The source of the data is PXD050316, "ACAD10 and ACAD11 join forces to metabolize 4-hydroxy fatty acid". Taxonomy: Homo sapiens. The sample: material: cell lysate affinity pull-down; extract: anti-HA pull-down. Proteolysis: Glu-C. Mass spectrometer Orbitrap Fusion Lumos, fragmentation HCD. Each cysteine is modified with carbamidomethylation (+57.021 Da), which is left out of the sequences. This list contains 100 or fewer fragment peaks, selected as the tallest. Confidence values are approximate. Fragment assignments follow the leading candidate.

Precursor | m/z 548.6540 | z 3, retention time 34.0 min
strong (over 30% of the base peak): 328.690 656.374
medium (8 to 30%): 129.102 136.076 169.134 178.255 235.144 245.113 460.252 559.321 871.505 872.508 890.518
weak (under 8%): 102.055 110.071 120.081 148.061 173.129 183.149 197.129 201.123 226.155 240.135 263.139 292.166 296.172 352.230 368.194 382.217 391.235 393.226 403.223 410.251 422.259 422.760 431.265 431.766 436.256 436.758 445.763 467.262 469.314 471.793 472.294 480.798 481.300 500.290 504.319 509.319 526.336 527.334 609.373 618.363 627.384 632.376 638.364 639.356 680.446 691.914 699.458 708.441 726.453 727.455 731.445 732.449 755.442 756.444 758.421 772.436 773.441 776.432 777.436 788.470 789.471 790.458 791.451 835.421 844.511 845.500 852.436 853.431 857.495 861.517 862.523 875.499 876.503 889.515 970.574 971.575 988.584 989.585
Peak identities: 148.061 is y1+ | 460.252 is y4+ | 559.321 is y5+ | 656.374 is y6+ | 328.690 is y6++ | 755.442 is y7+ | 263.139 is b2+ | 391.235 is b3+ | 504.319 is b4+ | 618.363 is b6+ | 731.445 is b7+ | 788.470 is b8+ | 889.515 is b9+ | 988.584 is b10+ | 638.364 is y6-H2O+ | 871.505 is b9-H2O+ | 436.256 is b9-H2O++ | 970.574 is b10-H2O+ | 235.144 is a2+ | 861.517 is a9+ | 169.134 is internal VP-CO | 173.129 is internal TV-CO | 197.129 is internal VP | 201.123 is internal TV | 292.166 is internal YK | 410.251 is internal PVGR | 509.319 is internal PVGRV | 102.055 is imm(E) | 136.076 is imm(Y)
Candidates:
  VYKIGGIGTVPVGRVE [very high]
Modifications: none
Error: -0.3 ppm
Intensity explained: 57%